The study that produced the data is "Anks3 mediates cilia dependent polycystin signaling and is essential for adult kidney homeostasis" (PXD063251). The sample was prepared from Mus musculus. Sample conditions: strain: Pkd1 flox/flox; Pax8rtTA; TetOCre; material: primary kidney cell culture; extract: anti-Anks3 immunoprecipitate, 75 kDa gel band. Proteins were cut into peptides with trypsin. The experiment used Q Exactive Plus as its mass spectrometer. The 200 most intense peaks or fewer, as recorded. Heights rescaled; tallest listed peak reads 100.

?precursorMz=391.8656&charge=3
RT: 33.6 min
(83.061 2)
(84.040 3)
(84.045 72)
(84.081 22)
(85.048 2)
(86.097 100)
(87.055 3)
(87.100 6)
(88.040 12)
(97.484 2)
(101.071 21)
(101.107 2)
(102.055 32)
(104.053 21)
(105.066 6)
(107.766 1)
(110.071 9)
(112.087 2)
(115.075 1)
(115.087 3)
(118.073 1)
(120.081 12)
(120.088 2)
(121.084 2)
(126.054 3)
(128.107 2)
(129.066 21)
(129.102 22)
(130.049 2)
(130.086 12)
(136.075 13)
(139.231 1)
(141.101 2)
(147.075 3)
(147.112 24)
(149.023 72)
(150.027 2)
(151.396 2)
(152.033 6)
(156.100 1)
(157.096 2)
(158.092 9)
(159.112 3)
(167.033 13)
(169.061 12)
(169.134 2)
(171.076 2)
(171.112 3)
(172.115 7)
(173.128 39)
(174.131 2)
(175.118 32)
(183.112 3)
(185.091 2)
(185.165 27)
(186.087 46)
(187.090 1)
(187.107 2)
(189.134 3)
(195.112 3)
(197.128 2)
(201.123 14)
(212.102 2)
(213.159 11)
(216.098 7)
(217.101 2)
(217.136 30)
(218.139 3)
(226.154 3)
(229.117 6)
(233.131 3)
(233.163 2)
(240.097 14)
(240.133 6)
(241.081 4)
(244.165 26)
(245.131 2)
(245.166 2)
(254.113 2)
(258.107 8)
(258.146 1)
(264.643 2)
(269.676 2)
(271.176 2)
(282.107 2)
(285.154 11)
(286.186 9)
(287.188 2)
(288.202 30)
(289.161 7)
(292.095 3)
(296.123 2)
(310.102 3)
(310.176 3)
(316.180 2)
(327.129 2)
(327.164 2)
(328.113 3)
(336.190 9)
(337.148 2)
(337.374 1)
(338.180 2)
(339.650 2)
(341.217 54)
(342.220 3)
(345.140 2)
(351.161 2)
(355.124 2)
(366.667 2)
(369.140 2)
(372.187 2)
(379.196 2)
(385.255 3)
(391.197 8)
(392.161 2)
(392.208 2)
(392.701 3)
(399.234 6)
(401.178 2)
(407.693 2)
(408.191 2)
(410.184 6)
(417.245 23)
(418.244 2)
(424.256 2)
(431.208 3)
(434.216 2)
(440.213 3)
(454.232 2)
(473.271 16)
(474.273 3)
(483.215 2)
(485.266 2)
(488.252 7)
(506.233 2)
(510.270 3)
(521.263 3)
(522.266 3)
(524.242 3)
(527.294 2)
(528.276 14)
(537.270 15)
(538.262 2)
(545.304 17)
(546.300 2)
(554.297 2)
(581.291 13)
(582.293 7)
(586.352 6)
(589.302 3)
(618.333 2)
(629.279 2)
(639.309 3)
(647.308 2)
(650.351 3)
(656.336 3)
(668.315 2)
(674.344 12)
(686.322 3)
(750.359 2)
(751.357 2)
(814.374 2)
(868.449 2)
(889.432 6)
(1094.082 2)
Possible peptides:
  GQVSQEQELR (firm)
Mods: none | Molecular formula: C47H80N16O19 | Cleavages seen: 8 of 9 | From protein: Ankyrin repeat and SAM domain-containing protein 3 (Anks3, Q9CZK6) | Location: 526-535 | Organism: Mus musculus | Precursor neutral mass: 1172.575 Da | Residues whose order the peaks leave open: G1-Q2
Labelled peaks: imm(E-H2O) = 84.045 | imm(E-H2O) iso1 = 85.048 | imm(L/I) = 86.097 | imm(L/I) iso1 = 87.100 | imm(Q) = 101.071 | imm(E) = 102.055 | imm(R-NH3) = 112.087 | a2 = 158.092 | b2-NH3 = 169.061 | y1 = 175.118 | b2 = 186.087 | b2 iso1 = 187.090 | y4-NH3++ = 264.643 | y2-NH3 = 271.176 | b3 = 285.154 | y2 = 288.202 | SQE-H2O internal = 327.129 | SQE internal = 345.140 | b4 = 372.187 | y3-H2O = 399.234 | y3 = 417.245 | y3 iso1 = 418.244 | b5-NH3 = 483.215 | y4-H2O = 527.294 | y4-NH3 = 528.276 | y4 = 545.304 | y5-H2O = 656.336 | y5 = 674.344 | y7 = 889.432